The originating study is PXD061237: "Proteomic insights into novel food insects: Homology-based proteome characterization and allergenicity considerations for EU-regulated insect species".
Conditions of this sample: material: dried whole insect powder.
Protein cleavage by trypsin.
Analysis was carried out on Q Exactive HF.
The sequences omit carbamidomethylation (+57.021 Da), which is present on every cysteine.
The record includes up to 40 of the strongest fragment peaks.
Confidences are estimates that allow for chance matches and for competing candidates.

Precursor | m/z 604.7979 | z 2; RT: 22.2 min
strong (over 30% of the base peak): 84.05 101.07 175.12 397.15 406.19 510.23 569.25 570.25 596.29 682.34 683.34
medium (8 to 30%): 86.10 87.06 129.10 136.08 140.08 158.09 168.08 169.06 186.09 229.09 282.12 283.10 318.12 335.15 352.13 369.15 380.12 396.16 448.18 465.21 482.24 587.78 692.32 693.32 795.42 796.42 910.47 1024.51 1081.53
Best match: QGNNILYACR (99%)
Theoretical neutral mass: 1207.5768 Da; Error: +3.7 ppm; Cleavages seen: 7 of 9; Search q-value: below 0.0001; Precursor neutral mass: 1207.581 Da; Order not fixed by the main ion series: Q1-G2
Annotated peaks: y5 = 682.34; y4 = 569.25; y1 = 175.12; b4-NH3 = 397.15; y3 = 406.19; b5-NH3 = 510.23; a1 = 101.07; imm. Q-NH3 = 84.05; imm. L/I = 86.10; b3-NH3 = 283.10; b2 = 186.09; b2-H2O = 168.08; b2-NH3 = 169.06; y2-NH3 = 318.12; y6 = 795.42; imm. N = 87.06; y2 = 335.15; b3-H2O = 282.12; int NN = 229.09; a2 = 158.09; b4-H2O = 396.16; imm. Y = 136.08